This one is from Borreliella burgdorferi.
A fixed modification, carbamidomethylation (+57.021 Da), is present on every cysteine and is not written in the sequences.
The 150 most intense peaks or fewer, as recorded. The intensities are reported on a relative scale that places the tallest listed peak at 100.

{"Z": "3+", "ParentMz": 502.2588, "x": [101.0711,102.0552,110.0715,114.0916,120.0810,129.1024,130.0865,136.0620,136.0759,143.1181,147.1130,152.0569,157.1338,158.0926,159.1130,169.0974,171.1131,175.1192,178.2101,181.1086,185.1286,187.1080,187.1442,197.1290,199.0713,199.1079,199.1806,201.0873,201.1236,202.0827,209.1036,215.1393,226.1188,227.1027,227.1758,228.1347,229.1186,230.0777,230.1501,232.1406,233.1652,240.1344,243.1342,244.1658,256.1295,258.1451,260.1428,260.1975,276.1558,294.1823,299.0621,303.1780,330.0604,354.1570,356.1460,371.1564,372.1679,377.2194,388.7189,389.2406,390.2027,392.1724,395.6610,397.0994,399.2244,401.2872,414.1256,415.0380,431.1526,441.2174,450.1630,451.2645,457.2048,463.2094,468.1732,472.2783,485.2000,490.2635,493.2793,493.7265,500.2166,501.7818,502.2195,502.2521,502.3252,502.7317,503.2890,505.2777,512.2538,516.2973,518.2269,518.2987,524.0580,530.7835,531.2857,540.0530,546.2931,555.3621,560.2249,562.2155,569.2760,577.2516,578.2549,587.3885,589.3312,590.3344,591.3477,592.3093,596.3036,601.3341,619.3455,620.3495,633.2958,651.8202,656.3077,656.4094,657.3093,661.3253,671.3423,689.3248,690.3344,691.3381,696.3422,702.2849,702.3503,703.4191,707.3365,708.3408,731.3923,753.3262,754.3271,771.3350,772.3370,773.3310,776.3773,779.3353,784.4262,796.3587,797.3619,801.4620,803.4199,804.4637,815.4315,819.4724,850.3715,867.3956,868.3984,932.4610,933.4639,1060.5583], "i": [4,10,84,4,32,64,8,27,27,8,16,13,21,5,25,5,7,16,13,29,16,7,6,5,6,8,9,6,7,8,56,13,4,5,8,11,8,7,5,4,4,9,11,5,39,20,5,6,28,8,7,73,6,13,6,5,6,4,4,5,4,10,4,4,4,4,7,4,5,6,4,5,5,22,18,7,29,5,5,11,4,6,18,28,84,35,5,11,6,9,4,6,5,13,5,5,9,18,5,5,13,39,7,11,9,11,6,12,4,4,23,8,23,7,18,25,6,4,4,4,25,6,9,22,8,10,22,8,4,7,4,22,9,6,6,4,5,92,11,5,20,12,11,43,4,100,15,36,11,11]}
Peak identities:
175.1192 y1 +R
232.1406 y2 +G
392.1724 y3 +C
463.2094 y4 +A
577.2516 y5 +N
690.3344 y6 +L
803.4199 y7 +L
932.4610 y8 +E
1060.5583 y9 +K
530.7835 y9 2+
596.3036 y10 2+ +M
696.3422 y12 2+ +AE
185.1286 b2 +LA
702.3503 b6
815.4315 b7 +L
158.0926 y1-NH3
560.2249 y5-NH3
651.8202 y11-H2O 2+
157.1338 a2
502.2521 parent 3+
102.0552 imm E
531.2857 y9 2+ isotope
578.2549 y5 isotope
691.3381 y6 isotope
933.4639 y8 isotope
Candidate: LAEMKELLNACGR - firm, 99%
Modified residues: only the fixed ones | Formula: C62H109N19O20S2 | Precursor mass error: +0.5 ppm | Residues whose order the peaks leave open: none